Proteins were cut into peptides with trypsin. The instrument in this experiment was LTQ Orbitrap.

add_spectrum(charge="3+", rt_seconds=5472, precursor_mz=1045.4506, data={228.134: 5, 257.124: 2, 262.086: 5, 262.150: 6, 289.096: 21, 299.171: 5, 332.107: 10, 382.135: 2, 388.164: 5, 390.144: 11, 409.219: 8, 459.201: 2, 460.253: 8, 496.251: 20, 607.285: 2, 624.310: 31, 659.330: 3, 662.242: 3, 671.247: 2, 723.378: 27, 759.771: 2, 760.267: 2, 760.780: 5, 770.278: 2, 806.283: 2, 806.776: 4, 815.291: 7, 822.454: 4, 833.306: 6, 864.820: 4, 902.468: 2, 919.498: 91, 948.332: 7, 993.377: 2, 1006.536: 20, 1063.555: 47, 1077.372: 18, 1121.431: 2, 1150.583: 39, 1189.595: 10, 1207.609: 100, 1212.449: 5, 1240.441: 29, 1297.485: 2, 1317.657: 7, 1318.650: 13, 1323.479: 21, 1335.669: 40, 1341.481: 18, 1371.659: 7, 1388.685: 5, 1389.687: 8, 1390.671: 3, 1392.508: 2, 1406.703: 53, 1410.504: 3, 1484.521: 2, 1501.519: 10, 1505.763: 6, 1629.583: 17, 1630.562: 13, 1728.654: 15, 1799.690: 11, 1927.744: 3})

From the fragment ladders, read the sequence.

Precursor record: m/z 1045.4506 | charge 3+ | neutral mass 3133.330 Da.

y ladder, starting at 19.018 for water plus a proton, read from the C-terminus:
y2 262.150: +243.132 = a gap (could be D + K, or R + S, in either order)
y3 409.219: +147.069 = F
y4 496.251: +87.032 = S
y5 624.310: +128.059 = Q
y6 723.378: +99.068 = V
y7 822.454: +99.076 = V
y8 919.498: +97.044 = P
y9 1006.536: +87.038 = S
y10 1063.555: +57.019 = G
y11 1150.583: +87.028 = S
y12 1207.609: +57.026 = G
y13 1335.669: +128.060 = Q
y14 1406.703: +71.034 = A
y15 1505.763: +99.060 = V
MH+ exceeds the last y ion by 1628.57, corresponding to a gap (residues unknown)

We read the b series from the N-terminus, starting from a proton (1.007):
b 332.107: +331.100 = a gap (residues unknown)
b 833.306: +501.199 = a gap (residues unknown)
b 948.332: +115.026 = D
b 1077.372: +129.040 = E
b 1240.441: +163.069 = Y
b 1341.481: +101.040 = T
b 1501.519: +160.038 = C(+57.02)
b 1629.583: +128.064 = Q
b 1728.654: +99.071 = V
b 1799.690: +71.036 = A
b 1927.744: +128.054 = Q

Reading, N- to C-terminus: {331.100}{501.199}DEYTC[Carbamidomethyl]QVAQGSGSPVVQSF{243.132} (unresolved stretches are given as masses).

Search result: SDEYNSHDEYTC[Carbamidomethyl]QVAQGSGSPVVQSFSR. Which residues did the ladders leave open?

331.100 Da is SDE, whose residues add up to 331.102.
501.199 Da is YNSH, whose residues add up to 501.197.
243.132 Da is SR, whose residues add up to 243.133.
The peptide's calculated mass is 3133.332 Da.

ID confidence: 99%
Peak labels:
- 228.134: QV internal
- 257.124: AQG internal
- 262.086: TC[Carbamidomethyl] internal
- 262.150: y2
- 289.096: C[Carbamidomethyl]Q internal
- 299.171: QVA internal
- 332.107: b3
- 382.135: HDE internal
- 388.164: C[Carbamidomethyl]QV internal
- 390.144: TC[Carbamidomethyl]Q internal
- 409.219: y3
- 459.201: C[Carbamidomethyl]QVA internal
- 460.253: y8++
- 496.251: y4
- 607.285: y5-NH3
- 624.310: y5
- 659.330: y13-H2O++
- 662.242: b11-H2O++
- 671.247: b11++
- 723.378: y6
- 806.283: b13-H2O++
- 806.776: b13-NH3++
- 815.291: b13++
- 822.454: y7
- 833.306: b7
- 864.820: b14++
- 902.468: y8-NH3
- 919.498: y8
- 948.332: b8
- 1006.536: y9
- 1063.555: y10
- 1077.372: b9
- 1150.583: y11
- 1189.595: y12-H2O
- 1207.609: y12
- 1212.449: a10
- 1240.441: b10
- 1317.657: y13-H2O
- 1318.650: y13-NH3
- 1323.479: b11-H2O
- 1335.669: y13
- 1341.481: b11
- 1388.685: y14-H2O
- 1389.687: y14-NH3
- 1406.703: y14
- 1501.519: b12
- 1505.763: y15
- 1629.583: b13
- 1728.654: b14
- 1799.690: b15
- 1927.744: b16